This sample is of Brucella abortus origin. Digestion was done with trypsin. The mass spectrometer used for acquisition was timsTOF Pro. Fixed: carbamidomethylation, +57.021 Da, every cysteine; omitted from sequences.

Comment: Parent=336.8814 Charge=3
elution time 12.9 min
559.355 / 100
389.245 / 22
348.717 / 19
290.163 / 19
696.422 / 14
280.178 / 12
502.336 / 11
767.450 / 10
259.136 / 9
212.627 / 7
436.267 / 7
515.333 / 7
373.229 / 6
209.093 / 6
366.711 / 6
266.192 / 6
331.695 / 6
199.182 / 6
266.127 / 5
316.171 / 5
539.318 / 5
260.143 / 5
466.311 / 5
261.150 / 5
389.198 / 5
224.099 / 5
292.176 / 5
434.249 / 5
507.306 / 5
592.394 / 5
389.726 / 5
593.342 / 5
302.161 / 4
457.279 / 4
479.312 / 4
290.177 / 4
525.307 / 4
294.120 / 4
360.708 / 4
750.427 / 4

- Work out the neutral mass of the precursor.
  1007.622 Da; that is (m/z − 1.00728) times 3.

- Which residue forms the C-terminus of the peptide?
  That is arginine (R).

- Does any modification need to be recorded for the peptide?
  None to report.

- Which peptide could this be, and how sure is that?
  LKAHGLITR (prob. 99%)

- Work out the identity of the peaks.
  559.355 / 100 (y5)
389.245 / 22 (y3)
348.717 / 19 (y6^2)
290.163 / 19 (?)
696.422 / 14 (y6)
280.178 / 12 (y5^2)
502.336 / 11 (y4)
767.450 / 10 (y7)
259.136 / 9 (y2-NH3)
212.627 / 7 (?)
436.267 / 7 (?)
515.333 / 7 (?)
373.229 / 6 (?)
209.093 / 6 (?)
366.711 / 6 (?)
266.192 / 6 (?)
331.695 / 6 (?)
199.182 / 6 (?)
266.127 / 5 (internal AHG)
316.171 / 5 (?)
539.318 / 5 (?)
260.143 / 5 (?)
466.311 / 5 (?)
261.150 / 5 (?)
389.198 / 5 (?)
224.099 / 5 (?)
292.176 / 5 (?)
434.249 / 5 (?)
507.306 / 5 (b5)
592.394 / 5 (?)
389.726 / 5 (?)
593.342 / 5 (?)
302.161 / 4 (?)
457.279 / 4 (?)
479.312 / 4 (a5)
290.177 / 4 (?)
525.307 / 4 (?)
294.120 / 4 (?)
360.708 / 4 (?)
750.427 / 4 (y7-NH3)

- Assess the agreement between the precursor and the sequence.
  The error is -1.6 ppm relative to the theoretical m/z of 336.8819.

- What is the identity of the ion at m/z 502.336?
  m/z: 502.336 | Ion: y4 | Description: the last 4 residues (LITR), charge 1+